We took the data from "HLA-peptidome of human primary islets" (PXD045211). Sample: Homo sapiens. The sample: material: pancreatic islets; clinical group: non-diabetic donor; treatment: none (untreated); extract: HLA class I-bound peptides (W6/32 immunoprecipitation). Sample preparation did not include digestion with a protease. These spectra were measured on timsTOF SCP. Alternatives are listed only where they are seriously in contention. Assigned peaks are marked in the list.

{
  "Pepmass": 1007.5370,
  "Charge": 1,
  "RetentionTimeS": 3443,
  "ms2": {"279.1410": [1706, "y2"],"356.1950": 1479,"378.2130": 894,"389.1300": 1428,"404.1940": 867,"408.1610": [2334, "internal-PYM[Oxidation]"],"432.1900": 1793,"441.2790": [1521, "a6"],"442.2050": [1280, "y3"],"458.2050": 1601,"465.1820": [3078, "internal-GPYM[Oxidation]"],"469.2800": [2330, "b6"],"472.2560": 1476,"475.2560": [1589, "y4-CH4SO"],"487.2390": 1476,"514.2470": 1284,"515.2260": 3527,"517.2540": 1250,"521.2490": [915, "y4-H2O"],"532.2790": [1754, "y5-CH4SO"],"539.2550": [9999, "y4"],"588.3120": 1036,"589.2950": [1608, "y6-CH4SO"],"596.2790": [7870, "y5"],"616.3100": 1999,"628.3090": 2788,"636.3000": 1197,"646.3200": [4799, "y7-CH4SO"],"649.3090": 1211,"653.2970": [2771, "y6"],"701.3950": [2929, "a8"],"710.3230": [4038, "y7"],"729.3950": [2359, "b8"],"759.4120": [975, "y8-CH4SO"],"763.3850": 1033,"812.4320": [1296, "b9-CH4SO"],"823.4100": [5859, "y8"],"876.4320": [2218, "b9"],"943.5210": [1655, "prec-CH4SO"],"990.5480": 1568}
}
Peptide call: ALLGGGPYM[Oxidation]L
Posterior probability: 99%
Runners-up: none
PTMs: oxidation on M9
Formula: C46H74N10O13S
Theoretical neutral mass: 1006.5158 Da
Explained intensity: 70%
Protein match: Epithelial splicing regulatory protein 2 (ESRP2, Q9H6T0)
Protein's organism: Homo sapiens